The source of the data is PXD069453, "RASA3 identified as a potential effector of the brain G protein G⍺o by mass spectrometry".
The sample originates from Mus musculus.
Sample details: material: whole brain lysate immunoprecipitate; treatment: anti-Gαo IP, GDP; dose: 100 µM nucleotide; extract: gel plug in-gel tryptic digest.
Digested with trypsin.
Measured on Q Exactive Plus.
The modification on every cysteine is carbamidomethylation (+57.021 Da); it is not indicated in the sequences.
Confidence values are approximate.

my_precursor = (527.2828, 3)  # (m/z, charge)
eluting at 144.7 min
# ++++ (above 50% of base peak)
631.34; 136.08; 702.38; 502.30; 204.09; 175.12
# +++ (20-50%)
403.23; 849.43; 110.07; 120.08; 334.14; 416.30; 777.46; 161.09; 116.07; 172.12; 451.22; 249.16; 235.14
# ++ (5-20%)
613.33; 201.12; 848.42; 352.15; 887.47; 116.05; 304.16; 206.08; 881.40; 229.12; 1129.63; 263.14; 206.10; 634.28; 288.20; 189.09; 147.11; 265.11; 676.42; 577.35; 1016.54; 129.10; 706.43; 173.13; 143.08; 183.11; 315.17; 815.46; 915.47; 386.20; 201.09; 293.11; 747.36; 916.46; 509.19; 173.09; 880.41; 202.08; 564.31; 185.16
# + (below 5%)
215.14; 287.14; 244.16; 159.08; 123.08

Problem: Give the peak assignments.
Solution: imm(Y) = 136.08; a2 = 161.09; internal AE-CO = 173.09; internal LS-CO = 173.13; y1 = 175.12; internal LS-H2O = 183.11; b2 = 189.09; internal AE = 201.09; internal LS = 201.12; internal SN = 202.08; internal EV = 229.12; internal YV-CO = 235.14; internal YV = 263.14; y2-NH3 = 287.14; y2 = 304.16; internal LSN = 315.17; b3-H2O = 334.14; b3 = 352.15; y3-NH3 = 386.20; y3 = 403.23; b4 = 451.22; y4 = 502.30; b5 = 564.31; y5-H2O = 613.33; y5 = 631.34; y6 = 702.38; b7-H2O = 747.36; y7 = 815.46; y9 = 1016.54; y10 = 1129.63

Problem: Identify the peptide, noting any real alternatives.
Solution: {"STYVLSNLAEVVER": "almost certain"}

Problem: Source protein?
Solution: F-box only protein 22 (Fbxo22, Q78JE5), residues 18 to 31.